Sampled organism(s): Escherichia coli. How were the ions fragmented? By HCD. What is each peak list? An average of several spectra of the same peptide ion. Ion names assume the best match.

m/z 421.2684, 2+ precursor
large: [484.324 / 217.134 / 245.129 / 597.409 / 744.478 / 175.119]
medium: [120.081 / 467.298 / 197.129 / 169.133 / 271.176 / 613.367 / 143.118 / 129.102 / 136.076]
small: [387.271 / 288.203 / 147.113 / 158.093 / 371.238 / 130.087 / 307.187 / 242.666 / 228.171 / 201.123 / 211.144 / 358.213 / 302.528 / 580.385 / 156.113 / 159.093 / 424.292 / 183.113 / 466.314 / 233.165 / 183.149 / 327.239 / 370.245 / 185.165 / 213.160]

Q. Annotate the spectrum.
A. 175.119 is y1, 288.203 is y2, 387.271 is y3, 484.324 is y4, 242.666 is y4^2, 597.409 is y5, 744.478 is y6, 245.129 is b2, 358.213 is b3, 158.093 is y1-17, 271.176 is y2-17, 370.245 is y3-17, 466.314 is y4-18, 467.298 is y4-17, 580.385 is y5-17, 217.134 is a2, 169.133 is internal PV-28, 183.149 is internal IP-28, 185.165 is internal VL-28, 197.129 is internal PV, 211.144 is internal IP, 213.160 is internal VL, 120.081 is Imm-F

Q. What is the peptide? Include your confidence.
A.
1. PFIPVLR (confidence 99%)

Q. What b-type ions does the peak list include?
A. b2 and b3.

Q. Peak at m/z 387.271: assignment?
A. m/z 387.271 represents y3, namely the last 3 residues (VLR), charge 1+.

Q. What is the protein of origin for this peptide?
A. N-succinylarginine dihydrolase (astB, P76216), residues 68 to 74.

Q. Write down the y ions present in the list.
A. y1, y2, y3, y4, y5 and y6.